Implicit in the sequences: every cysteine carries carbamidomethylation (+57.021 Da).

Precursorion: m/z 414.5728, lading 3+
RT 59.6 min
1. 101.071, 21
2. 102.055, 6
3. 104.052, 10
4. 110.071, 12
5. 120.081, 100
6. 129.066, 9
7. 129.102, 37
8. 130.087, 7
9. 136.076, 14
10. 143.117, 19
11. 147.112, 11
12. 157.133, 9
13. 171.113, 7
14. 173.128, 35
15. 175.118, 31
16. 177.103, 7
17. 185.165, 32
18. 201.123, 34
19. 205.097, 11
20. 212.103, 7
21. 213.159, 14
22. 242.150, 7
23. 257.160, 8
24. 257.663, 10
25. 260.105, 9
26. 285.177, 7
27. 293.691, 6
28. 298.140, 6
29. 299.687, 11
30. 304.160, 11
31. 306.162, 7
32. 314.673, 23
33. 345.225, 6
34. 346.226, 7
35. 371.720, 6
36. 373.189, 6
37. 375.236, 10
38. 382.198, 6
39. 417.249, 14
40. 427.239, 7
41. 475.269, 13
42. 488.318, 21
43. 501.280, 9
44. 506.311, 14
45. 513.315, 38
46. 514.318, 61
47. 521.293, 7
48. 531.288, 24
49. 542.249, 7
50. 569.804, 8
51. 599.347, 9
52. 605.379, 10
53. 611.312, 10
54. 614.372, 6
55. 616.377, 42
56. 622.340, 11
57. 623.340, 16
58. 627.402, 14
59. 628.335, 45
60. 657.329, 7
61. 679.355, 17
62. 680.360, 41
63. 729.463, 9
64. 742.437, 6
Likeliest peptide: LKMQLPNIER (prob. 99%)
Formula: C54H96N16O15S
Error: +0.3 ppm
Backbone bonds with an ion: 6 of 9
Protein: Fibrobacter succinogenes major paralogous domain-containing protein (DWX27_07370, A0A412PB09)
Residues: 239-248
Protein's organism: Bacteroides intestinalis
Fragment assignments: [(101.07, "Q immonium"), (102.06, "E immonium"), (104.05, "M immonium"), (175.12, "y1"), (304.16, "y2"), (306.16, "y5-NH3^2+"), (314.67, "y5^2+"), (345.23, "a3"), (417.25, "y3"), (501.28, "b4"), (531.29, "y4"), (611.31, "y5-NH3"), (614.37, "b5"), (628.34, "y5")]

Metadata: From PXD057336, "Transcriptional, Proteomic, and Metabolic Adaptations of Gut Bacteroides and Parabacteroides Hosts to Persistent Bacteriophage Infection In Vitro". Enzymatic digestion was performed using trypsin. Mass spectrometer Orbitrap Exploris 480, fragmentation HCD.